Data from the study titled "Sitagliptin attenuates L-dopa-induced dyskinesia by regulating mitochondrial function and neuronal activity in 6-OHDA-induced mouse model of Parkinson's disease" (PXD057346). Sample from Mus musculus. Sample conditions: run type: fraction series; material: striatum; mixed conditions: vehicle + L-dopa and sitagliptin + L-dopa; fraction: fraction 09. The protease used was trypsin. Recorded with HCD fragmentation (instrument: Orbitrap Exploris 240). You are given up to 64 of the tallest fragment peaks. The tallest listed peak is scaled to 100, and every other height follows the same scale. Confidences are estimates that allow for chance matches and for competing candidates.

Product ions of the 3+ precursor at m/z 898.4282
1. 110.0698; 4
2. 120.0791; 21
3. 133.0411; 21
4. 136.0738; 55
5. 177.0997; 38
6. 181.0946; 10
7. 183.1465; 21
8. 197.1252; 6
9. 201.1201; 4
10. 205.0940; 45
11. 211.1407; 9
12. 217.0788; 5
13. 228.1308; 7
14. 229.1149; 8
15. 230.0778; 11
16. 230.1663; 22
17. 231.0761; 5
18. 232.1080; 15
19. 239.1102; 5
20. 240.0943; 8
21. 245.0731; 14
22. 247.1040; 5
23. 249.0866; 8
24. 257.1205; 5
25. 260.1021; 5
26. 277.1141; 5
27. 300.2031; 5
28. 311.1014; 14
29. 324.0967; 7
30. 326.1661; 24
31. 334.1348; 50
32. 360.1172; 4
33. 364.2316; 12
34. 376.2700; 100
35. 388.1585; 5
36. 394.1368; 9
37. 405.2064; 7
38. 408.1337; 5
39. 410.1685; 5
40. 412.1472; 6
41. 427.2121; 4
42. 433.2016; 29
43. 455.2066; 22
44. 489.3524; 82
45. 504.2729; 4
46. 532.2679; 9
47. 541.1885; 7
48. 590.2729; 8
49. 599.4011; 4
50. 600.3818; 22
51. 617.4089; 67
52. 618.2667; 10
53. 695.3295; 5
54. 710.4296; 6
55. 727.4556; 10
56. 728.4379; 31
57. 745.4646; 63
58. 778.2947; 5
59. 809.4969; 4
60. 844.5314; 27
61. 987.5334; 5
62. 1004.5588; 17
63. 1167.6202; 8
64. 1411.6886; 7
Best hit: GFEVVYM[+15.9949]TEPIDEYC[+57.0215]VQQLK[+229.1629] (fairly high, 95%)
Precursor mass error: -12.6 ppm
Bonds covered: 13 of 19
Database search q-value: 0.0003
Organism: Mus musculus
Neutral mass: 2692.263 Da
Stretches of unproven order: G1-F2, M7-I11, D12-E13
Assignments:
* 376.2700 = y1
* 489.3524 = y2
* 617.4089 = y3
* 745.4646 = y4
* 844.5314 = y5
* 1004.5588 = y6
* 1167.6202 = y7
* 1411.6886 = y9
* 205.0940 = b2
* 334.1348 = b3
* 433.2016 = b4
* 532.2679 = b5
* 695.3295 = b6
* 599.4011 = y3-H2O
* 600.3818 = y3-NH3
* 727.4556 = y4-H2O
* 728.4379 = y4-NH3
* 987.5334 = y6-NH3
* 177.0997 = a2
* 405.2064 = a4
* 504.2729 = a5
* 183.1465 = int. PI-CO
* 201.1201 = int. EV-CO
* 211.1407 = int. PI
* 217.0788 = int. DE-CO
* 228.1308 = int. VQ
* 229.1149 = int. EV
* 231.0761 = int. M[+15.9949]T-H2O
* 232.1080 = int. C[+57.0215]V-CO
* 245.0731 = int. DE
* 249.0866 = int. M[+15.9949]T
* 257.1205 = int. QQ
* 260.1021 = int. C[+57.0215]V
* 277.1141 = int. FE
* 311.1014 = int. YM[+15.9949]
* 324.0967 = int. YC[+57.0215]
* 326.1661 = int. PID
* 388.1585 = int. C[+57.0215]VQ
* 394.1368 = int. YM[+15.9949]T-H2O
* 408.1337 = int. DEY
* 410.1685 = int. VYM[+15.9949]
* 412.1472 = int. YM[+15.9949]T
* 455.2066 = int. EPID
* 541.1885 = int. YM[+15.9949]TE
* 618.2667 = int. PIDEY
* 778.2947 = int. PIDEYC[+57.0215]
* 120.0791 = immonium F
* 133.0411 = immonium C(cam)
* 136.0738 = immonium Y
* 230.1663 = tag ion